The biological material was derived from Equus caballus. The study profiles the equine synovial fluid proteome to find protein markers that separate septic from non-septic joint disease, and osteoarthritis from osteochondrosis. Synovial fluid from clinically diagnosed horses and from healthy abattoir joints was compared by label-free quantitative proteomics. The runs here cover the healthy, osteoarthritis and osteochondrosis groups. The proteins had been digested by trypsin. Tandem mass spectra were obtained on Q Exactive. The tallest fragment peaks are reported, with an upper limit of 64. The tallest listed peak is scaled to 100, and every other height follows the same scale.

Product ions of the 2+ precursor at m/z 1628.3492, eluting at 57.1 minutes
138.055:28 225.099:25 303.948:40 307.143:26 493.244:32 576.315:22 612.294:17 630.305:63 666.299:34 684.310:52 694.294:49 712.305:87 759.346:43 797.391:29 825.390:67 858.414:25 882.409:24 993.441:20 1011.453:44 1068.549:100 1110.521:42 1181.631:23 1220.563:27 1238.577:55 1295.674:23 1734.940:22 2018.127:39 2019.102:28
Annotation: 307.143 -> y2, 493.244 -> y4, 630.305 -> y5, 759.346 -> y6, 858.414 -> y7, 1068.549 -> y9, 1181.631 -> y10, 1295.674 -> y11, 2018.127 -> y18, 712.305 -> b6, 825.390 -> b7, 882.409 -> b8, 1011.453 -> b9, 1110.521 -> b10, 1238.577 -> b11, 612.294 -> y5-H2O, 694.294 -> b6-H2O, 993.441 -> b9-H2O, 1220.563 -> b11-H2O, 684.310 -> a6, 797.391 -> a7, 225.099 -> int(HS), 576.315 -> int(PIVEH)
ID: ETWTGHIGEVQPSVLQVVNLPIVEHSVC(cam)K, probability 0.99
Mods: carbamidomethylation on C28; Chemical formula: C145H231N39O44S; Calculated mass: 3254.6758 Da; Share of listed intensity explained: 86%; Protein: Prothrombin (F2, F7BFJ1); Location: 509-537; Protein's organism: Equus caballus; Order not fixed by the main ion series: E1-H6, P12-V18, P21-I22, S26-V27, C28-K29